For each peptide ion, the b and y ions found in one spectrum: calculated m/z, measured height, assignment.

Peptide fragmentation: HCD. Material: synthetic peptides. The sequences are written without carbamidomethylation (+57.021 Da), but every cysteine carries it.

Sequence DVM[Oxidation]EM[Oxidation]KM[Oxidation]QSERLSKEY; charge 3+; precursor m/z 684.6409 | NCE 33
<peaks>
182.0812	100.0 = y1
215.1026	70.6 = b2
311.1237	8.2 = y2
362.1380	37.6 = b3
398.2216	4.7 = y6^2
439.2187	10.6 = y3
462.7429	2.4 = y7^2
491.1806	8.2 = b4
506.2589	8.2 = y8^2
526.2507	8.2 = y4
570.2882	12.9 = y9^2
643.8059	16.5 = y10^2
707.8534	21.2 = y11^2
781.3711	9.4 = y12^2
795.4359	4.7 = y6
845.8924	12.9 = y13^2
871.3995	11.8 = b14^2
919.4101	11.8 = y14^2
924.4785	5.9 = y7
1011.5106	5.9 = y8
1139.5691	8.2 = y9
</peaks>

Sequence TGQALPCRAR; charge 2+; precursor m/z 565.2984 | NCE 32
<peaks>
159.0764	13.9 = b2
175.1190	69.4 = y1
246.1561	11.1 = y2
287.1350	86.1 = b3
330.1739	38.9 = y5^2
358.1721	100.0 = b4
386.7160	11.1 = y6^2
402.2572	8.3 = y3
422.2345	22.2 = y7^2
471.2562	36.1 = b5
486.2638	33.3 = y8^2
514.7745	36.1 = y9^2
659.3406	86.1 = y5
772.4247	16.7 = y6
843.4618	25.0 = y7
884.4407	11.1 = b8
955.4778	33.3 = b9
</peaks>

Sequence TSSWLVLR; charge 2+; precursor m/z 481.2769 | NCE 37
<peaks>
175.1190	44.0 = y1
189.0870	20.0 = b2
276.1190	1.0 = b3
288.2030	20.0 = y2
387.2714	50.0 = y3
500.3555	100.0 = y4
686.4348	55.0 = y5
773.4669	79.0 = y6
860.4988	20.0 = y7
</peaks>

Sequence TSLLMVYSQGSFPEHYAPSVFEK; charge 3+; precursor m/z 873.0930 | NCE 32
<peaks>
147.1128	30.3 = y1
189.0870	39.3 = b2
276.1554	25.0 = y2
302.1711	98.2 = b3
415.2551	42.8 = b4
423.2238	67.9 = y3
522.2922	12.5 = y4
539.2719	14.3 = y9^2
546.2956	17.9 = b5
603.7931	1.8 = y10^2
645.3640	7.1 = b6
652.3195	32.2 = y11^2
706.3770	100.0 = y6
725.8537	14.3 = y12^2
769.3698	7.1 = y13^2
777.4141	53.6 = y7
797.8804	25.0 = y14^2
861.9097	7.1 = y15^2
905.4258	42.8 = y16^2
940.4775	28.6 = y8
986.9574	60.7 = y17^2
1036.4916	30.3 = y18^2
1077.5364	25.0 = y9
1102.0118	21.4 = y19^2
1158.5540	10.7 = y20^2
1206.5790	7.1 = y10
1303.6317	80.4 = y11
1450.7002	12.5 = y12
1537.7322	7.1 = y13
1594.7537	21.4 = y14
1809.8442	7.1 = y16
1972.9076	1.8 = y17
</peaks>

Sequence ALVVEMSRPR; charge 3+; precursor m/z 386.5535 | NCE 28
<peaks>
175.1190	7.0 = y1
185.1284	13.0 = b2
272.1717	4.0 = y2
323.6763	6.0 = y5^2
388.1976	12.0 = y6^2
437.7318	44.0 = y7^2
487.2660	100.0 = y8^2
515.3049	2.0 = y4
543.8080	8.0 = y9^2
646.3453	2.0 = y5
775.3879	5.0 = y6
874.4564	1.0 = y7
</peaks>

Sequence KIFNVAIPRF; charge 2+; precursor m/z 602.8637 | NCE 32
<peaks>
166.0863	12.0 = y1
242.1863	5.0 = b2
389.2547	3.0 = b3
419.2401	14.0 = y3
520.3242	1.0 = b9^2
532.3242	7.0 = y4
603.3613	100.0 = y5
673.4032	2.0 = b6
702.4297	12.0 = y6
786.4872	3.0 = b7
816.4727	26.0 = y7
963.5411	68.0 = y8
1076.6251	19.0 = y9
</peaks>

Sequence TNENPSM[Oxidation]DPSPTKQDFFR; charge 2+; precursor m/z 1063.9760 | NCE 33
<peaks>
175.1190	7.0 = y1
216.0979	15.0 = b2
322.1874	3.0 = y2
345.1405	12.0 = b3
459.1834	12.0 = b4
469.2558	22.0 = y3
556.2361	3.0 = b5
584.2827	8.0 = y4
611.8144	15.0 = y10^2
643.2682	1.0 = b6
712.3413	12.0 = y5
786.3616	3.0 = y13^2
834.8879	39.0 = y14^2
840.4363	5.0 = y6
891.9094	9.0 = y15^2
905.3306	9.0 = b8
941.4839	1.0 = y7
956.4307	3.0 = y16^2
1038.5367	23.0 = y8
1125.5687	4.0 = y9
1222.6215	100.0 = y10
1337.6484	9.0 = y11
1484.6838	3.0 = y12
1668.7687	3.0 = y14
</peaks>

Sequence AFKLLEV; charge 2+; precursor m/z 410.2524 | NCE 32
<peaks>
118.0863	100.0 = y1
219.1128	13.0 = b2
247.1288	9.0 = y2
347.2078	17.0 = b3
360.2129	5.0 = y3
460.2918	63.0 = b4
573.3759	33.0 = b5
601.3920	58.0 = y5
702.4185	20.0 = b6
748.4603	12.0 = y6
</peaks>

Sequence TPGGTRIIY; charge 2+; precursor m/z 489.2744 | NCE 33
<peaks>
182.0812	15.0 = y1
199.1077	11.0 = b2
256.1292	2.0 = b3
285.6534	3.0 = b6^2
295.1652	3.0 = y2
342.1954	5.0 = b7^2
398.7374	3.0 = b8^2
438.7505	100.0 = y8^2
564.3504	2.0 = y4
570.2994	2.0 = b6
665.3981	4.0 = y5
683.3835	4.0 = b7
722.4196	16.0 = y6
779.4410	94.0 = y7
796.4676	3.0 = b8
876.4938	14.0 = y8
</peaks>